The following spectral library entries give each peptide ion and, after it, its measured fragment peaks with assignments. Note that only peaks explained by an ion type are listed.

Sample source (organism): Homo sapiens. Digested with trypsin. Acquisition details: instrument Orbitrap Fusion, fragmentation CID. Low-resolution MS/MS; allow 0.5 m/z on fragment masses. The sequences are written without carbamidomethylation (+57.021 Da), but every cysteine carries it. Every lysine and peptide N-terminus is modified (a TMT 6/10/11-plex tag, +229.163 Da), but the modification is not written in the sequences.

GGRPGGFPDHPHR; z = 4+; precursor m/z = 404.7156
175.1 / 12.0 y_1
205.2 / 34.9 y_3^2+
250.7 / 8.0 b_3^2+
273.8 / 16.4 y_4^2+
312.3 / 8.0 y_2
373.3 / 9.8 y_10^3+
400.4 / 17.8 precursor-H2O^4+
409.3 / 12.8 y_3
410.3 / 4.0 y_3 M+1
481.6 / 11.9 y_8^2+ or b_12^3+
536.1 / 100.0 b_9^2+
558.9 / 3.8 y_10^2+
595.6 / 36.0 b_10-H2O^2+
604.5 / 33.3 b_10^2+
Reliability: 99%

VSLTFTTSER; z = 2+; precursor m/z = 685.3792
301.3 / 16.7 a_1
329.3 / 26.0 b_1
416.5 / 18.9 b_2
529.4 / 20.8 b_3
630.7 / 61.2 b_4
676.5 / 95.9 precursor-H2O^2+
740.5 / 17.0 y_6
777.4 / 28.4 b_5
841.4 / 33.6 y_7
878.3 / 23.8 b_6
1041.5 / 100.0 y_9
Reliability: 99%